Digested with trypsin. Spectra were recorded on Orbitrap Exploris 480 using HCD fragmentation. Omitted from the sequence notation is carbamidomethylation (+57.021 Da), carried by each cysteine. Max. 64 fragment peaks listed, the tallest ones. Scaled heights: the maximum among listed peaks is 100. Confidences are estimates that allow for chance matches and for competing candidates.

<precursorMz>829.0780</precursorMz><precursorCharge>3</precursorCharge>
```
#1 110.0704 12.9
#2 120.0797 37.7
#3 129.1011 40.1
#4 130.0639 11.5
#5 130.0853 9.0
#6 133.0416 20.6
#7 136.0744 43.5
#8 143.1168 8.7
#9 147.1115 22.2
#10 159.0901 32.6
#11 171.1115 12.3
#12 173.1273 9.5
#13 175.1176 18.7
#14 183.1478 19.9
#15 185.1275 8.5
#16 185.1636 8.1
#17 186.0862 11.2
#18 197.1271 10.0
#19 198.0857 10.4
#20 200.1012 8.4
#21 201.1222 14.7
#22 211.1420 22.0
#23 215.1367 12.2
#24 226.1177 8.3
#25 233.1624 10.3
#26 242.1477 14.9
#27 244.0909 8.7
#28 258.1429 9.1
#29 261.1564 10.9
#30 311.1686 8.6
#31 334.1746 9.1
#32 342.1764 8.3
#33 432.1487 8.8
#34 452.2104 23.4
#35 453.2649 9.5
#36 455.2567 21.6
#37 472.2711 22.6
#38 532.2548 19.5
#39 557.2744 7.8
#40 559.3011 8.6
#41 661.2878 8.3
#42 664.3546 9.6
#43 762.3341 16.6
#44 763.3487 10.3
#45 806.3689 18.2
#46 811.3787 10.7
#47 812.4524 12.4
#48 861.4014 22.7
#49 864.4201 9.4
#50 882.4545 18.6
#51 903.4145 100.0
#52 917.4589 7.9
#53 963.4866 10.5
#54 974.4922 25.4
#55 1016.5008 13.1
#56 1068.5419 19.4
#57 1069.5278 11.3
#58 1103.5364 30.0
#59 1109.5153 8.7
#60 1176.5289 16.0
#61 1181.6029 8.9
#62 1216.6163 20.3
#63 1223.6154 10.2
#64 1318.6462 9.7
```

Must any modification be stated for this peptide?
No, nothing to report.

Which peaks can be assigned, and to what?
147.1115 y1 +K
472.2711 y4 +PVE
559.3011 y5 +S
806.3689 y7 +SC
903.4145 y8 +P
452.2104 y8++
1016.5008 y9 +L
1176.5289 y10 +C
171.1115 b2 +IG
242.1477 b3 +A
455.2567 b5 +NV
882.4545 b9
1068.5419 b10 +W
129.1011 y1-H2O
130.0853 y1-NH3
258.1429 y2-H2O
143.1168 a2
342.1764 internal-GANV
432.1487 internal-PSCS
133.0416 immonium C(cam)
159.0901 immonium W

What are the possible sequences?
IGANVIQADWIQCLPSCSPVEK
Reliability: firm
Next best: nothing close